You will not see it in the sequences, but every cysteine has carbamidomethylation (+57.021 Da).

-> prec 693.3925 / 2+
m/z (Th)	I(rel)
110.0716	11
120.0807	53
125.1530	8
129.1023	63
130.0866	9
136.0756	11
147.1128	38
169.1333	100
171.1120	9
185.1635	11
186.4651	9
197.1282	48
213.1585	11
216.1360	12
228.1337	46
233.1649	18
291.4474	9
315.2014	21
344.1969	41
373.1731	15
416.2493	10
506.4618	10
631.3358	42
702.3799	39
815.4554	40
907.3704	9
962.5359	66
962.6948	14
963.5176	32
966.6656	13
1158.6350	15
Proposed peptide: LNPVFIASQTPAK (99%)
Modified residues: none; Formula: C64H104N16O18; Theoretical neutral mass: 1384.7715 Da; Precursor mass error: -0.7 ppm; Explained intensity: 76%; Precursor neutral mass: 1384.770 Da
What each peak is:
y1: 147.1128
y3: 315.2014
y4: 416.2493
y6: 631.3358
y7: 702.3799
y8: 815.4554
y9: 962.5359
y11: 1158.6350
b2: 228.1337
y1-H2O: 129.1023
y1-NH3: 130.0866
int(PV-CO): 169.1333
int(PV): 197.1282
int(PVF): 344.1969
immonium F: 120.0807

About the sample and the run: The digestion used trypsin.